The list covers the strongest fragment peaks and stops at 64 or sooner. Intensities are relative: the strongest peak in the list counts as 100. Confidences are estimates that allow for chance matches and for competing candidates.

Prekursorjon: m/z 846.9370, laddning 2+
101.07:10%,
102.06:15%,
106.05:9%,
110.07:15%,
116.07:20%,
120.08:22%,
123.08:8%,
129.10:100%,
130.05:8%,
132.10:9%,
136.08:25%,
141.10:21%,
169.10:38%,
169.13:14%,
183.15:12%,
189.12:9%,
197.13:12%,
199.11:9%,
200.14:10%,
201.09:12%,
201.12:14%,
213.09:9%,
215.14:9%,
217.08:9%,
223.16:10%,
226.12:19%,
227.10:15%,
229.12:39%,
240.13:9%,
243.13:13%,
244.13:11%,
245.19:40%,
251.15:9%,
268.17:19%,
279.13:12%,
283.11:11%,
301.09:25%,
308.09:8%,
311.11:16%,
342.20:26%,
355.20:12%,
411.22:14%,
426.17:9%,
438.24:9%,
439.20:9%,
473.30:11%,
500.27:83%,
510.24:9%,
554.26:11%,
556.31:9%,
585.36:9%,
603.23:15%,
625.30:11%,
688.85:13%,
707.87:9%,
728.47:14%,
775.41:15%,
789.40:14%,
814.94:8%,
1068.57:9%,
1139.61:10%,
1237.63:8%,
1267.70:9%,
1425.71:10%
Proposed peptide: APVSTGAGGGTVLAKM(+15.99)YP 0.99
Molecular formula: C74H121N19O24S
Error: +2.5 ppm
Backbone bonds with an ion: 9 of 17
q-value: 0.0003
From protein: Gastrin-releasing peptide (Grp, Q8R1I2)
Location: 24-41
Residues the ladder does not order: A1-P2, G6-L13
Peak identities: 116.07 -> y1 | 279.13 -> y2 | 426.17 -> y3 | 554.26 -> y4 | 625.30 -> y5 | 1237.63 -> y13 | 1425.71 -> y15 | 169.10 -> b2 | 268.17 -> b3 | 355.20 -> b4 | 1068.57 -> b13 | 1139.61 -> b14 | 1267.70 -> b15 | 707.87 -> b16^2 | 789.40 -> b17^2 | 438.24 -> b5-18 | 141.10 -> a2 | 814.94 -> parent-64^2 | 439.20 -> internal-KM(+15.99)Y | 510.24 -> internal-AKM(+15.99)Y | 136.08 -> imm Y

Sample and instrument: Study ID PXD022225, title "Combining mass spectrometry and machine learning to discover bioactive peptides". Sample species: Mus musculus. Experimental condition: material: brain; strain: C57BL/KS; genotype: Lepr db/+; health: lean control; time: age 15 weeks. Measurement was carried out with no protease digestion. Ions fragmented via HCD.